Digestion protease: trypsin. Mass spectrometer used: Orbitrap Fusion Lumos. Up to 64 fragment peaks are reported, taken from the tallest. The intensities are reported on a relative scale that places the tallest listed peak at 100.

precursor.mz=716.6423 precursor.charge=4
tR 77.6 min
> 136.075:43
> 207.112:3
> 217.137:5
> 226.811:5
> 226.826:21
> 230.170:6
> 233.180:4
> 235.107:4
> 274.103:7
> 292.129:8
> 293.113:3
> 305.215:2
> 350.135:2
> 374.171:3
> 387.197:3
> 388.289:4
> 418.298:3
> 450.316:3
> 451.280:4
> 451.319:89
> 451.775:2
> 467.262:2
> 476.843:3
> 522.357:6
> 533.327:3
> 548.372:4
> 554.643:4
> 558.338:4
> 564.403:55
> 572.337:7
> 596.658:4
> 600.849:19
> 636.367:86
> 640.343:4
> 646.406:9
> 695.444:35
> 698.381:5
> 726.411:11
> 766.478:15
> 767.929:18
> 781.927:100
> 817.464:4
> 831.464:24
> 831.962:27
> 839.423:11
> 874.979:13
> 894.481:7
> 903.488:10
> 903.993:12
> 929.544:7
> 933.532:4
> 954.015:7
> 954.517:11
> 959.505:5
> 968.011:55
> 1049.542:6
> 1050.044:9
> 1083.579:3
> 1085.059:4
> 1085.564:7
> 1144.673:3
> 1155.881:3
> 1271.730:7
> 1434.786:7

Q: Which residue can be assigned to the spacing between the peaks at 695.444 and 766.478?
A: Peak-to-peak difference 71.034; matches alanine (A), residue mass 71.037.

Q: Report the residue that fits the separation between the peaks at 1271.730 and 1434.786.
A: The difference is 163.056, which corresponds to tyrosine (Y), residue mass 163.063.

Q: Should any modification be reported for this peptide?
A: Yes, the following: a TMTpro tag on the N-terminus and a TMTpro tag on K20.

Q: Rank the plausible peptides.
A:
1. [+304.2071]-ERTELPIGAYQVSGEYAMIK[+304.2071] 99%

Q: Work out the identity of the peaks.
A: 451.32 = y1, 564.40 = y2, 695.44 = y3, 766.48 = y4, 929.54 = y5, 933.53 = b5, 572.34 = b7 2+, 600.85 = b8 2+, 1271.73 = b9, 636.37 = b9 2+, 1434.79 = b10, 781.93 = b11 2+, 831.46 = b12 2+, 874.98 = b13 2+, 903.49 = b14 2+, 968.01 = b15 2+, 1049.54 = b16 2+, 1085.06 = b17 2+, 894.48 = b14-H2O 2+, 959.51 = b15-NH3 2+, 207.11 = internal AY-CO, 235.11 = internal AY, 274.10 = internal SGE, 292.13 = internal YQ, 293.11 = internal EY, 350.14 = internal GEY, 387.20 = internal RTE, 136.08 = immonium Y, 305.22 = whole tag, 831.96 = b12 2+ isotope, 903.99 = b14 2+ isotope, 1050.04 = b16 2+ isotope, 1085.56 = b17 2+ isotope

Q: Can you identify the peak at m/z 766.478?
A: That's y4 at m/z 766.478, in other words the last 4 residues (AMIK), charge 1+.

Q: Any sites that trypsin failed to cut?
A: The missed-cleavage count is 1, with no cut after R2.

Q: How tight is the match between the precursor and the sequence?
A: From the calculated m/z, 716.6434, an error of -1.6 ppm follows.

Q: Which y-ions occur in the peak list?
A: y1, y2, y3, y4 and y5.